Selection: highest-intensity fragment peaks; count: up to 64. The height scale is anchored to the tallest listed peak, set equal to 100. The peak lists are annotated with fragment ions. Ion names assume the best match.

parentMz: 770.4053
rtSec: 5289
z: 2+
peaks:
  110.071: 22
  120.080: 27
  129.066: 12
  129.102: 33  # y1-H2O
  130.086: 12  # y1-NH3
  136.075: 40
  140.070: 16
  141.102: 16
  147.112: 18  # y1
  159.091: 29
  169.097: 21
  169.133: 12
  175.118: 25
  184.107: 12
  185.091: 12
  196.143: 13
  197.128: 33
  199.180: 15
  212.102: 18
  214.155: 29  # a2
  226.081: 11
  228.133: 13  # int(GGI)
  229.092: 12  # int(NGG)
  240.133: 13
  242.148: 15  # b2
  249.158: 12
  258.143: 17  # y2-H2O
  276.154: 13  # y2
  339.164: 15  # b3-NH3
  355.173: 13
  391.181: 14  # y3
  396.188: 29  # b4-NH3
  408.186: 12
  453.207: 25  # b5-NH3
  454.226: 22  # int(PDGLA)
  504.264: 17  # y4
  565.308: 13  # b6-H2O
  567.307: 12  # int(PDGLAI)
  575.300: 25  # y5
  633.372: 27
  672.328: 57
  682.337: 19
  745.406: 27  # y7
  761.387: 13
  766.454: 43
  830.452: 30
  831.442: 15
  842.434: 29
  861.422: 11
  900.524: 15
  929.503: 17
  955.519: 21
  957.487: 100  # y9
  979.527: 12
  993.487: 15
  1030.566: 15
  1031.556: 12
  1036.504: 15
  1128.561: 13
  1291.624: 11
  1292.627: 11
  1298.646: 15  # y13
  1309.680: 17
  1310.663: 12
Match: QLNGGIPDGLAIDEK (secure)
Mods: none | Calculated mass: 1538.7940 Da | Error: +1.3 ppm | Backbone bonds with an ion: 8 of 14 | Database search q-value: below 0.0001 | Source protein: LRP5_6 (MEDL_45091, A0A8S3TL55) | Position in protein: 684-698 | Species: Mytilus edulis | Order not fixed by the main ion series: Q1-L2, N3-I6, P7-D8, G9-L10

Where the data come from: Sampled organism(s): Mytilus edulis. The sample: material: digestive gland mitochondria; extract: phosphoprotein enrichment; treatment: hypoxia-reoxygenation (10 min anoxia, 15 min reoxygenation). enzyme=trypsin. The experiment used Q Exactive as its mass spectrometer.